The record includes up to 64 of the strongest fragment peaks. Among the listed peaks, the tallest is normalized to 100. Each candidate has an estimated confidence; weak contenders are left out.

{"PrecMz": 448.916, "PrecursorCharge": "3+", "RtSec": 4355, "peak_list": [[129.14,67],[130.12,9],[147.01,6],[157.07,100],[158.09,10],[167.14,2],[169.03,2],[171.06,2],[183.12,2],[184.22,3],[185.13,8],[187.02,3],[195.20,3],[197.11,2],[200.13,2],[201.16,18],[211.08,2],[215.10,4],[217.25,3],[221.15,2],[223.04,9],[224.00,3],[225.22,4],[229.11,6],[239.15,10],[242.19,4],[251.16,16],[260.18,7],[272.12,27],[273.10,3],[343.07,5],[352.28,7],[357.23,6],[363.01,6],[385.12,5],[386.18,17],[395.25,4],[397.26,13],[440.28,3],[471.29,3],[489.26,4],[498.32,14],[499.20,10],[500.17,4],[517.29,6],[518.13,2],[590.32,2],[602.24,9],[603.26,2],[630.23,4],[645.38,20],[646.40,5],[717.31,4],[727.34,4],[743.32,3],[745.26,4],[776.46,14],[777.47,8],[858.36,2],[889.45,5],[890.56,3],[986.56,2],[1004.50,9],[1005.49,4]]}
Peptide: AIGVDLMFTHIK
ID confidence: 99%
Elemental formula: C62H101N15O16S
Protein: Arginine--tRNA ligase (argS, Q9X5M0)
Position in protein: 228-239
Residues whose order the peaks leave open: A1-I2, G3-V4, I11-K12
Interpreted peaks: 129.14 is y1-18; 157.07 is a2; 167.14 is b2-18; 185.13 is b2; 260.18 is y2; 397.26 is y3; 498.32 is y4; 645.38 is y5; 646.40 is y5 isotope; 776.46 is y6; 777.47 is y6 isotope; 889.45 is y7; 890.56 is y7 isotope; 1004.50 is y8; 1005.49 is y8 isotope

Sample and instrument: The sample was sourced from Mycolicibacterium smegmatis. Sample details: material: whole cells; medium: Middlebrook 7H9; time: mid-exponential phase (OD600 0.8); genotype: nagA deletion mutant. Protease used: trypsin. The experiment used Orbitrap Fusion as its mass spectrometer. The fragment scans are low resolution (about ±0.5 m/z).